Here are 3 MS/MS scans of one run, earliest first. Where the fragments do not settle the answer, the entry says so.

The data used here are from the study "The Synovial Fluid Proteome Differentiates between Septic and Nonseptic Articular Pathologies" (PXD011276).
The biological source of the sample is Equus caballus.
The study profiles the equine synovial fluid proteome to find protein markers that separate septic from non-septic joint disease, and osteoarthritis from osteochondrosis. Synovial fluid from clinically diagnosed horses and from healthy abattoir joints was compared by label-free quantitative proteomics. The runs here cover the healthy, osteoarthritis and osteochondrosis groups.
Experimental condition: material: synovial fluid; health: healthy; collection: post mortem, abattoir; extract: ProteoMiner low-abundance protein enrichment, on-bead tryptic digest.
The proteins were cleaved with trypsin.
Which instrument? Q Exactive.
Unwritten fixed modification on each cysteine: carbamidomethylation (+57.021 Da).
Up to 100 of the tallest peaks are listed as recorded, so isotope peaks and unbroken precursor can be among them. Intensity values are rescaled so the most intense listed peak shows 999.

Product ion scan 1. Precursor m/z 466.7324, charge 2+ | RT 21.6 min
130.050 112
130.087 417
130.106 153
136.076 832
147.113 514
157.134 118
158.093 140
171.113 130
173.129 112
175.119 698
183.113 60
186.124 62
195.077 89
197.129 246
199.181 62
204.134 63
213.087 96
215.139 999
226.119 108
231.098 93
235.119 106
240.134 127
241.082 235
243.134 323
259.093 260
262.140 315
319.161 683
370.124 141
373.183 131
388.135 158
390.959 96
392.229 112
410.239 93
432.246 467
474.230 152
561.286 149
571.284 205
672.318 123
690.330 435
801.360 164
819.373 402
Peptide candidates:
  LEELDADK, 90%
Modifications: none
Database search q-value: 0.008
Protein: ATP-binding cassette sub-family F member 2 (ABCF2, A0A5F5PNE7)
Organism: Equus caballus
Order taken from the database: L4-A6
Fragment ions: y1 (147.113) | y2 (262.140) | y5 (561.286) | y6 (690.330) | y7 (819.373) | b2 (243.134) | y1-NH3 (130.087) | y6-H2O (672.318) | y7-H2O (801.360) | a2 (215.139)

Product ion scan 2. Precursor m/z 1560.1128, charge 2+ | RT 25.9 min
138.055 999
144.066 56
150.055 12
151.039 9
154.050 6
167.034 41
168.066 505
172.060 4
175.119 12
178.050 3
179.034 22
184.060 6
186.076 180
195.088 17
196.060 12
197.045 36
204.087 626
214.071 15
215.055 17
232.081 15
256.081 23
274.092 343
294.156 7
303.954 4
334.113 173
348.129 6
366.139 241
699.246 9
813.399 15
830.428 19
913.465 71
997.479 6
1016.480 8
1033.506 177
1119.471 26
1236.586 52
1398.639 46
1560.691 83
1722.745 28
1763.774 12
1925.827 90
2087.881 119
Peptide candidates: not identified

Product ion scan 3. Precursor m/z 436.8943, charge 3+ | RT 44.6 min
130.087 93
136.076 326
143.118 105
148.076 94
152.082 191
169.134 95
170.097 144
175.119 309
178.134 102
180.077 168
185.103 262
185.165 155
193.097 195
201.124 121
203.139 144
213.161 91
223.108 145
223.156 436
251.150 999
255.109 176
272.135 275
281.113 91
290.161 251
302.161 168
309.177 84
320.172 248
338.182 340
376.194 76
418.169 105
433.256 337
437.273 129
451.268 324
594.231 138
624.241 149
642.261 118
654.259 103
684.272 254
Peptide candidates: no peptide assigned